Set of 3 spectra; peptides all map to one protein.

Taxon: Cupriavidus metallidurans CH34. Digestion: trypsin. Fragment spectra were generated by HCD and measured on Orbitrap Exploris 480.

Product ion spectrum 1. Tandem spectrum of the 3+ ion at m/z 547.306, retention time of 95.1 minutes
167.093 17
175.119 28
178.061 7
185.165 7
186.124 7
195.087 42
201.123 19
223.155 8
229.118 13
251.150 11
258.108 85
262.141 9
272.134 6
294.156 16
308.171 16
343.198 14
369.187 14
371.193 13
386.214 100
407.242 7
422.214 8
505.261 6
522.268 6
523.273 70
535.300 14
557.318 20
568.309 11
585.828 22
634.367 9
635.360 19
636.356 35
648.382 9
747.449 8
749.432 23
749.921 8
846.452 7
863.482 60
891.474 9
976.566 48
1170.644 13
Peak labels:
ion	m/z
int GH-CO	167.09
y1	175.12
int GH	195.09
int DL-CO	201.12
int HL-CO	223.16
int DL	229.12
int HL	251.15
b3	258.11
y4²⁺	262.14
y2-NH3	272.13
int VGH	294.16
int GHL	308.17
a4	343.20
y3-NH3	369.19
b4	371.19
y3	386.21
int LVGH	407.24
int GHLN	422.21
y4-H2O	505.26
y4	523.27
y9²⁺	557.32
y10²⁺	585.83
y11²⁺	635.36
y5	636.36
y7-NH3	846.45
y7	863.48
b9	891.47
y8	976.57
y10	1170.64
Suggested sequence: AADLVGHLNLIHPNR 0.99

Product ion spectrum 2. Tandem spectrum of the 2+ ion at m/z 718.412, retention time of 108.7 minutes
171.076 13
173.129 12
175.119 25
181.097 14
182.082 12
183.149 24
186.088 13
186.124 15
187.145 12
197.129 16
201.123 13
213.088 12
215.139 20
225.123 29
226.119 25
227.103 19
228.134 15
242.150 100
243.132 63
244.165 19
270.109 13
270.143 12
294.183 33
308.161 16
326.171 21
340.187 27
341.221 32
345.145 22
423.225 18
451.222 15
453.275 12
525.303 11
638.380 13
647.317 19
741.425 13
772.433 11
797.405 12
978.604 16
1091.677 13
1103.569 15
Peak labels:
ion	m/z
y1	182.08
b2-NH3	225.12
b2	242.15
int PEI	340.19
b3	341.22
y2	345.15
y6	797.41
b9	978.60
b10	1091.68
Suggested sequence: IQVLGKPEILYY 0.99

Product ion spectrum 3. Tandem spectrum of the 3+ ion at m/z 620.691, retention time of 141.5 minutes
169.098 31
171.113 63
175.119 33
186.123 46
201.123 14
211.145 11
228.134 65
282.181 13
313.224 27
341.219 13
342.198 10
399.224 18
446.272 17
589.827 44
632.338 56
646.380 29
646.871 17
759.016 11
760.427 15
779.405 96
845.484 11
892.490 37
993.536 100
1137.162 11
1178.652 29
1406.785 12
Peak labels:
ion	m/z
b2	171.11
y1	175.12
b3	228.13
a4	313.22
b4	341.22
int GLLD	399.22
y4	446.27
y10²⁺	589.83
y6	632.34
y13²⁺	760.43
y7	779.41
y15²⁺	845.48
y8	892.49
y9	993.54
y10	1178.65
Suggested sequence: GLGLLDIK(+57.02)TIFGETAVR 0.90

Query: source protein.
HPr kinase/phosphorylase (hprK, Q1LRP1).

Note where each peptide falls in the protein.
AADLVGHLNLIHPNR (45-59), IQVLGKPEILYY (60-71), GLGLLDIKTIFGETAVR (213-229).

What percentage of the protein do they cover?
Sequence coverage is 14% (44 of 323 residues).